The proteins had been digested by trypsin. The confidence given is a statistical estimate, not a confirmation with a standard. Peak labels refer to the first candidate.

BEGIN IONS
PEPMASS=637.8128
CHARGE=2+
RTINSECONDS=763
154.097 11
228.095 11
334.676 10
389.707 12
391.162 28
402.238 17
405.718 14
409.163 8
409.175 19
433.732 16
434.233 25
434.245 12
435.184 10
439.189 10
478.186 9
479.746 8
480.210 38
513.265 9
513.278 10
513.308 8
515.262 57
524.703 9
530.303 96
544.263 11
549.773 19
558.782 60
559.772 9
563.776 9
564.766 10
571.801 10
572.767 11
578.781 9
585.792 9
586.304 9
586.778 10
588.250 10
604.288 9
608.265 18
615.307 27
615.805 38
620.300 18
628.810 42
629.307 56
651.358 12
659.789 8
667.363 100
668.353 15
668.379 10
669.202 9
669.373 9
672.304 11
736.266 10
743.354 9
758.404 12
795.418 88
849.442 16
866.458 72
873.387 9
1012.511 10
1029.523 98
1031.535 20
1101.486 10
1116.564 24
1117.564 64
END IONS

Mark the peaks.
m/z 228.10: b2-H2O
m/z 389.71: y6-NH3²⁺
m/z 391.16: b3-H2O
m/z 402.24: y3
m/z 409.18: b3
m/z 433.73: y7²⁺
m/z 480.21: b4
m/z 513.28: y4-NH3
m/z 515.26: y8²⁺
m/z 530.30: y4
m/z 549.77: y9-H2O²⁺
m/z 558.78: y9²⁺
m/z 608.27: b5
m/z 628.81: precursor-H2O²⁺
m/z 629.31: precursor-NH3²⁺
m/z 667.36: y5
m/z 795.42: y6
m/z 849.44: y7-NH3
m/z 866.46: y7
m/z 873.39: b7
m/z 1012.51: y8-NH3
m/z 1029.52: y8
m/z 1116.56: y9

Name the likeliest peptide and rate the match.
[Carbamidomethyl]-TSYAQHQQVR
Probability correct: 90%
Next best: none found

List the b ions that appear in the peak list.
b3, b4, b5 and b7.